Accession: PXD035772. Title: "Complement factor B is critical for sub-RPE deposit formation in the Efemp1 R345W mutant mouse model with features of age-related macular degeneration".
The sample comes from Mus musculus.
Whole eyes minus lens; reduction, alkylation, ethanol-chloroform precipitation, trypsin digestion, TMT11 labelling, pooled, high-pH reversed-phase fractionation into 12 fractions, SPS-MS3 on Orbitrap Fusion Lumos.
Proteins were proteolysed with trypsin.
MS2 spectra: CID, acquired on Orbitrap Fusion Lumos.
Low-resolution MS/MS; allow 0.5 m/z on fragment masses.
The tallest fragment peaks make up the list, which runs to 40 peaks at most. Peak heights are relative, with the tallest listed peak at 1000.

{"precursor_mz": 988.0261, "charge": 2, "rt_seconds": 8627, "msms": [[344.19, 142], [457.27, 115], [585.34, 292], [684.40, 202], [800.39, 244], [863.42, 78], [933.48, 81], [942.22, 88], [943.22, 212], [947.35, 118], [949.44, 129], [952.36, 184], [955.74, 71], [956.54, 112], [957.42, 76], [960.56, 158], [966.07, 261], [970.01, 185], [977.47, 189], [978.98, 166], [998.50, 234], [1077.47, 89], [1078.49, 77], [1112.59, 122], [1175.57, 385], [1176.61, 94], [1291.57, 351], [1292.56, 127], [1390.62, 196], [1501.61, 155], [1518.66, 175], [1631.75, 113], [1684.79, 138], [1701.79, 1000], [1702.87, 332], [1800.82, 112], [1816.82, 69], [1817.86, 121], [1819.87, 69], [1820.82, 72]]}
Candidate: unknown
Observed mass: 1974.038 Da